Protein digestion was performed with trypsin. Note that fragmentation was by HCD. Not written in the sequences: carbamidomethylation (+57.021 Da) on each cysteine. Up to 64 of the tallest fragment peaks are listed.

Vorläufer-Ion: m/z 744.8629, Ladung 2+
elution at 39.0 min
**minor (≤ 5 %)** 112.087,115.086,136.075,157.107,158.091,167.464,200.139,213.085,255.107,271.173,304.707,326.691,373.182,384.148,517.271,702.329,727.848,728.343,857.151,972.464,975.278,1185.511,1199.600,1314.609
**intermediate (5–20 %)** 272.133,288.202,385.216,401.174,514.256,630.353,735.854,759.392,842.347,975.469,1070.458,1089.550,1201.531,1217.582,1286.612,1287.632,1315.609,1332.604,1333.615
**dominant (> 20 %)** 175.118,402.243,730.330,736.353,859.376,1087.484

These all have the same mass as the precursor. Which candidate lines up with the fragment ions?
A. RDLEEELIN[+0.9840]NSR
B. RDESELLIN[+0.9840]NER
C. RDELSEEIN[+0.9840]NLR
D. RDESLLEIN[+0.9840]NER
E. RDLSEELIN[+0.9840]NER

Answer C: RDELSEEIN[+0.9840]NLR. Totals of matched b and y ions: 8 for A, 8 for B, 18 for C, 6 for D and 8 for E.

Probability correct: 99%
Annotation: 402.243 = y3, 1087.484 = b9, 736.353 = p-NH3 2+, 175.118 = y1, 859.376 = b7, 730.330 = b6, 272.133 = b2, 1201.531 = b10, 630.353 = y5, 385.216 = y3-NH3, 401.174 = b3, 735.854 = p-H2O 2+, 1070.458 = b9-NH3, 975.469 = y8, 1217.582 = y10, 1315.609 = y11-NH3, 1286.612 = a11, 842.347 = b7-NH3, 759.392 = y6, 514.256 = b4, 288.202 = y2, 1332.604 = y11, 255.107 = b2-NH3, 1314.609 = b11, 972.464 = b8, 1199.600 = y10-H2O, 157.107 = y1-H2O, 271.173 = y2-NH3, 384.148 = b3-NH3, 517.271 = y4, 158.091 = y1-NH3, 373.182 = a3, 112.087 = immonium R-NH3